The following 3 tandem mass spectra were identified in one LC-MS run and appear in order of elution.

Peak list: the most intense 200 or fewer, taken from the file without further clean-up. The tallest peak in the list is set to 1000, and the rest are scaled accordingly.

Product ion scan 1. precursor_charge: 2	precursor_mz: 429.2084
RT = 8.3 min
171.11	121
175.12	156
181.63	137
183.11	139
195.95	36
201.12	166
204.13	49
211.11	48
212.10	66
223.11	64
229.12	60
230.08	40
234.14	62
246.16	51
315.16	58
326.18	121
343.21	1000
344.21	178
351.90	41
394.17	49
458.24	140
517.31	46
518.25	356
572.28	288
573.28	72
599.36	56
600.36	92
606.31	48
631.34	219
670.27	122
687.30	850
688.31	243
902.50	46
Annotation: y1 +R = 175.12 | y2 +A = 246.16 | y3 +P = 343.21 | y4 +D = 458.24 | y5 +N = 572.28 | y6 +D = 687.30 | b2 +GL = 171.11 | y3-NH3 = 326.18 | y6-NH3 = 670.27 | int LD-CO = 201.12 | int LD = 229.12 | int DN = 230.08 | y3 iso1 = 344.21 | y5 iso1 = 573.28 | y6 iso1 = 688.31
Candidate sequences:
- GLDNDPAR, 99%
Mods: none
Molecular formula: C34H56N12O14
Calculated monoisotopic mass: 856.4039 Da
Precursor error: -1.9 ppm
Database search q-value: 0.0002
Cleavage: one end was not made by the enzyme

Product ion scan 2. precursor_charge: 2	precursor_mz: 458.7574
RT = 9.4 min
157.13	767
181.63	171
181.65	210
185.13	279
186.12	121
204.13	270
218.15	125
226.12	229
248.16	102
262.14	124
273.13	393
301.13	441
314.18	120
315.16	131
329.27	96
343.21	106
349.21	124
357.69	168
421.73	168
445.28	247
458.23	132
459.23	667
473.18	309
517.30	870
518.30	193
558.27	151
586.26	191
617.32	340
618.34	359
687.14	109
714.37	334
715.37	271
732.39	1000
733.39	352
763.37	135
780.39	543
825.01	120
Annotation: y2 +TK = 248.16 | y3 +T = 349.21 | y5 +PA = 517.30 | y6 +T = 618.34 | y7 +N = 732.39 | b2 +AL = 185.13 | y7-H2O = 714.37 | y7-H2O++ = 357.69 | a2 = 157.13 | y5 iso1 = 518.30 | y7-H2O iso1 = 715.37 | y7 iso1 = 733.39
Candidate sequences:
- ALNTPATTK, 99%
Mods: none
Molecular formula: C39H69N11O14
Calculated monoisotopic mass: 915.5025 Da
Precursor error: -2.5 ppm
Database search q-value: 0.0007
Cleavage: one end was not made by the enzyme

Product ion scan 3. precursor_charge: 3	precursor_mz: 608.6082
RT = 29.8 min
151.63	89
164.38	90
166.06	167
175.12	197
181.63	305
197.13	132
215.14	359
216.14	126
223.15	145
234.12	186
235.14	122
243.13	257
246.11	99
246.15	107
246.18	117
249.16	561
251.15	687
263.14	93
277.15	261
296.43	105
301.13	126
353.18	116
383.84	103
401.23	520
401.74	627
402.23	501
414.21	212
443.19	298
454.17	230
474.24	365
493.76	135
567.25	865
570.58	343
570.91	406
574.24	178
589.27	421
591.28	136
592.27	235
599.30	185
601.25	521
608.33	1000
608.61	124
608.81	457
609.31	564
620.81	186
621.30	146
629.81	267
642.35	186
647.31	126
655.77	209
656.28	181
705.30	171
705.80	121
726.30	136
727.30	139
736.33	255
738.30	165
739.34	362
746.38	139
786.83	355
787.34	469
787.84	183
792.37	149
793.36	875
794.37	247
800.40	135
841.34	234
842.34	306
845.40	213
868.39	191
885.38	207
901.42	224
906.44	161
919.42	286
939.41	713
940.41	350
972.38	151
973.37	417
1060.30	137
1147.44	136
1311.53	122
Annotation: y1 +R = 175.12 | y4 +HEC[Carbamidomethyl] = 601.25 | y4++ = 301.13 | y5 +H = 738.30 | y6 +F = 885.38 | y6++ = 443.19 | y8++ +FD = 574.24 | y9++ +Y = 655.77 | y10++ +V = 705.30 | y11++ +Y = 786.83 | y12+++ +H = 570.58 | b2 +IH = 251.15 | b3 +Y = 414.21 | a2 = 223.15 | y12+++ iso1 = 570.91 | y9++ iso1 = 656.28 | y10++ iso1 = 705.80 | y11++ iso1 = 787.34 | y11++ iso2 = 787.84
Candidate sequences:
- IHYVYFDFHHEC[Carbamidomethyl]R picked at isotope +1, 99%
Mods: carbamidomethylation on C12
Molecular formula: C85H111N23O21S
Calculated monoisotopic mass: 1821.8046 Da
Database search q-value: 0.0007

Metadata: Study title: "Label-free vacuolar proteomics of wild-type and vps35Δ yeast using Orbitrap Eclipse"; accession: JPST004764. Source species: Saccharomyces cerevisiae. Experimental condition: strain: BY4741; material: isolated vacuoles; genotype: vps35 deletion; time: stationary phase. Digestion of the proteins employed trypsin. Mass spectrometer Orbitrap Eclipse, fragmentation HCD.